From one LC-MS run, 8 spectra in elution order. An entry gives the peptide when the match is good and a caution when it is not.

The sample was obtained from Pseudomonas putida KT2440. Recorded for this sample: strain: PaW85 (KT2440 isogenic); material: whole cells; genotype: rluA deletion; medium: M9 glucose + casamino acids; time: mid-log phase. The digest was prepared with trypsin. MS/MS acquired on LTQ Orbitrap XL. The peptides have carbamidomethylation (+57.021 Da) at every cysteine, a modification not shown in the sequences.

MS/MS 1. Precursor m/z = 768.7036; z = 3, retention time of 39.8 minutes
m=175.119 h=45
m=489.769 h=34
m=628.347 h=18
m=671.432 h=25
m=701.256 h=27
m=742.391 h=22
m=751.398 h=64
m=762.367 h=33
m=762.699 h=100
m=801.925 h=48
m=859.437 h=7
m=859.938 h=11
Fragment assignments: 175.119 -> y1+ | 489.769 -> y8++ | 751.398 -> y13++ | 801.925 -> y14++ | 859.437 -> y15++ | 701.256 -> b6+ | 742.391 -> y13-H2O++ | 762.367 -> precursor-H2O+++ | 762.699 -> precursor-NH3+++ | 859.938 -> y15++ M+1
Top candidate: MTESHDTPITPDGEARPHRR picked at isotope +1 (90%)
PTMs: none

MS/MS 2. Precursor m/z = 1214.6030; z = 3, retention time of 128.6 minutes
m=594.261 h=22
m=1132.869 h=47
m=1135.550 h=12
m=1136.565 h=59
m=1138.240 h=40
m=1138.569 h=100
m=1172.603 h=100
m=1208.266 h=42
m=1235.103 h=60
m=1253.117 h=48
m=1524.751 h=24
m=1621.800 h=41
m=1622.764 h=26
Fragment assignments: 1172.603 -> y12+ | 1253.117 -> y25++ | 594.261 -> b7+ | 1136.565 -> b13+ | 1135.550 -> b23++ | 1235.103 -> b26++ | 1208.266 -> precursor-H2O+++
Top candidate: LDGGGGHAGTSILPEHIKDDGELGAAPHSFSTAGAAVK picked at isotope +1 (60%) / something unlisted (40%)

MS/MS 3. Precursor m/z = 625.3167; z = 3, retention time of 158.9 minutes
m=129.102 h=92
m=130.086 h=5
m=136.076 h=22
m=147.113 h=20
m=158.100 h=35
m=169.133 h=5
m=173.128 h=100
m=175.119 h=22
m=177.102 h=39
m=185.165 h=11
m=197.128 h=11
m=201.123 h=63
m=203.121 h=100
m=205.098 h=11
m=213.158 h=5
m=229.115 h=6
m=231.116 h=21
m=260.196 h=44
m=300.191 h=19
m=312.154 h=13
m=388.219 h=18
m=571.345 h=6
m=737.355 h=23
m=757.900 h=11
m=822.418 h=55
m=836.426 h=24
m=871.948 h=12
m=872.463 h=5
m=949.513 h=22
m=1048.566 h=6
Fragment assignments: 147.113 -> y1+ | 260.196 -> y2+ | 571.345 -> y5+ | 757.900 -> y13++ | 822.418 -> y14++ | 871.948 -> y15++ | 231.116 -> b2+ | 129.102 -> y1-H2O+ | 130.086 -> y1-NH3+ | 203.121 -> a2+ | 312.154 -> internal PVD
Top candidate: MVEMLN[Deamidated]RGEELPVDLK (80%) / something unlisted (20%)

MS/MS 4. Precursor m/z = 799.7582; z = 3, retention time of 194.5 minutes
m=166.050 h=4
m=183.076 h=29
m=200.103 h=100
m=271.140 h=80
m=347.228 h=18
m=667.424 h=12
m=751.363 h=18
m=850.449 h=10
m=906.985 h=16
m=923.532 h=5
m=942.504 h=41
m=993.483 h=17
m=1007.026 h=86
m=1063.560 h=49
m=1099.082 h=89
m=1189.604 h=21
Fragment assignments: 347.228 -> y3+ | 850.449 -> y14++ | 906.985 -> y15++ | 942.504 -> y16++ | 1007.026 -> y17++ | 1063.560 -> y18++ | 1099.082 -> y19++ | 200.103 -> b2+ | 271.140 -> b3+ | 183.076 -> b2-NH3+
Top candidate: AQAIEALQNSPLRWDQLDSLK picked at isotope +1 (90%)
PTMs: none

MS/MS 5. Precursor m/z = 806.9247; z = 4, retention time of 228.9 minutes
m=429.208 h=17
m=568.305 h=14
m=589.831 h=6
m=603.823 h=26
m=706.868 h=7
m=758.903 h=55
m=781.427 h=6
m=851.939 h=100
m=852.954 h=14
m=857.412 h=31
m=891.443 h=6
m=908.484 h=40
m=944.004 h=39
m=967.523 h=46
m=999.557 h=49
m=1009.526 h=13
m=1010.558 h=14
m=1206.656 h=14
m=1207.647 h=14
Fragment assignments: 1010.558 -> y10+ | 758.903 -> y15++ | 851.939 -> y16++ | 908.484 -> y17++ | 944.004 -> y18++ | 1009.526 -> y19++ | 781.427 -> b7+ | 967.523 -> b8+ | 568.305 -> b10++ | 1206.656 -> b11+ | 603.823 -> b11++ | 706.868 -> y14-NH3++
Top candidate: VLFNHGLWPAAMAIWSQGPHGGQANPLVVR picked at isotope +1 (90%)
PTMs: none

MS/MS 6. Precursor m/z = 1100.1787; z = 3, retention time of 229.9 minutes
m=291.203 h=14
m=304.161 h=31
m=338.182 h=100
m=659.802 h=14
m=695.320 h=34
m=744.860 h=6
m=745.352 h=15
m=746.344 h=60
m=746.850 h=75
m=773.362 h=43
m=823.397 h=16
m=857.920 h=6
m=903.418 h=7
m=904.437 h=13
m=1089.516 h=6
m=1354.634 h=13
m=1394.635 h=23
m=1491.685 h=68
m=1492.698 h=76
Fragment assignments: 304.161 -> y2+ | 904.437 -> y7+ | 1394.635 -> y11+ | 1491.685 -> y12+ | 746.344 -> y12++ | 659.802 -> b12++ | 695.320 -> b13++ | 744.860 -> b14++ | 773.362 -> b15++ | 746.850 -> y12++ M+1 | 1492.698 -> y12+ M+1
Top candidate: AGVFADHRFEGMAVGVCPPFMDWSLVDER picked at isotope +3 (90%)
PTMs: only the fixed ones

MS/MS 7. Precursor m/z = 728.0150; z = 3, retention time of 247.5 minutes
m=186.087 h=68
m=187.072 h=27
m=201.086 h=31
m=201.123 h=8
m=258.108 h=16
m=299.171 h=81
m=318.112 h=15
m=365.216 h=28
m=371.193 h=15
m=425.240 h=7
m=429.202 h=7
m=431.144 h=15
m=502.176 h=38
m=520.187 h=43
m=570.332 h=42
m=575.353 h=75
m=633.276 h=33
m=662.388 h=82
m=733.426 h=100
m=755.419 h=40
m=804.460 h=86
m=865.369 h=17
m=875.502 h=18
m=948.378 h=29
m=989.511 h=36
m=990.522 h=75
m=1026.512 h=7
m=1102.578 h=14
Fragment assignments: 365.216 -> y3+ | 575.353 -> y5+ | 662.388 -> y6+ | 733.426 -> y7+ | 804.460 -> y8+ | 875.502 -> y9+ | 990.522 -> y10+ | 187.072 -> b2+ | 318.112 -> b3+ | 520.187 -> b5+ | 633.276 -> b6+ | 948.378 -> b9+ | 201.123 -> y2-NH3+ | 431.144 -> b4-H2O+ | 502.176 -> b5-H2O+ | 201.086 -> internal EA | 258.108 -> internal DAA
Top candidate: EGMMAIEADIEDAAASPIFAK picked at isotope +2 (99%)
PTMs: none

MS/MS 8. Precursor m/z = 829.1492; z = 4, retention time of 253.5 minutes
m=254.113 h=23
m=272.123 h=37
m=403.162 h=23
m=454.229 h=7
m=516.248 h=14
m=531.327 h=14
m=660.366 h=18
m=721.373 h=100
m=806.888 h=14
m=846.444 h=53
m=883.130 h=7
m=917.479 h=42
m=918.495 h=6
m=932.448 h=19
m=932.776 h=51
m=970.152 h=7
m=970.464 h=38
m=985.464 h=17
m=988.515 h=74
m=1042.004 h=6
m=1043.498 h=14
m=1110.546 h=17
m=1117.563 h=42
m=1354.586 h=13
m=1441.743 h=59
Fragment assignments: 531.327 -> y4+ | 660.366 -> y5+ | 846.444 -> y6+ | 917.479 -> y7+ | 988.515 -> y8+ | 1117.563 -> y9+ | 1441.743 -> y12+ | 721.373 -> y12++ | 985.464 -> y16++ | 1042.004 -> y17++ | 1110.546 -> y18++ | 932.448 -> y23+++ | 970.152 -> y24+++ | 272.123 -> b3+ | 403.162 -> b4+ | 516.248 -> b5+ | 254.113 -> b3-H2O+ | 454.229 -> internal PNLE | 932.776 -> y23+++ M+1
Top candidate: SPSMIFDDVVHLSDYYPNLEAAWELKDR picked at isotope +3 (90%)
PTMs: none